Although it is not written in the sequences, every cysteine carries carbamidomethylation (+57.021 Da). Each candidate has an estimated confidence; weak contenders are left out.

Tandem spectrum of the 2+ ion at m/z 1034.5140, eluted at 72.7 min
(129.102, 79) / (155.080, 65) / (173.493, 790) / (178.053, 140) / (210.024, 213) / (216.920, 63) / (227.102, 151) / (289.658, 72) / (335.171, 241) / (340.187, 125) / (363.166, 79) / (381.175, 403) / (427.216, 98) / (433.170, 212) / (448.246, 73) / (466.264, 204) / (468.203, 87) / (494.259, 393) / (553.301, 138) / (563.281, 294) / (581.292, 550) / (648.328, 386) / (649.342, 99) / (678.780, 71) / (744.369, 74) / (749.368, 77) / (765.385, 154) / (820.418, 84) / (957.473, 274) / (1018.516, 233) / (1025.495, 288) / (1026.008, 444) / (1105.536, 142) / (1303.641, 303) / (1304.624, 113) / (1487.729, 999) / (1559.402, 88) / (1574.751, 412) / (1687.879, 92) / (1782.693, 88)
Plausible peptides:
1. PGPELSPSPTSPTATPTTSSR - very strong
Chemical formula: C87H142N24O34 | Cleavages seen: 10 of 20 | From protein: mRNA decay activator protein ZFP36 (Zfp36, P22893) | Residues: 75-95 | Species: Mus musculus | Residues whose order the peaks leave open: P1-G2, P3-E4, P7-S8, P9-T10, P12-T13, P16-R21
Ions assigned: {"155.080": "b2", "227.102": "internal PE", "340.187": "internal PEL", "363.166": "b4-H2O", "381.175": "b4", "427.216": "internal PELS", "466.264": "a5", "494.259": "b5", "563.281": "b6-H2O", "581.292": "b6", "648.328": "y6", "744.369": "y15 2+", "749.368": "y7", "765.385": "b8", "820.418": "y8", "957.473": "y19 2+", "1018.516": "y10", "1025.495": "parent-H2O 2+", "1026.008": "parent-NH3 2+", "1105.536": "y11", "1303.641": "y13", "1487.729": "y15", "1574.751": "y16"}

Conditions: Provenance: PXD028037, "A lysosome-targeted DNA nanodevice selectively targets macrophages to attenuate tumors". Source organism: Mus musculus. Proteolytic enzyme: trypsin. Tandem mass spectra were obtained on Orbitrap Fusion Lumos by means of HCD fragmentation.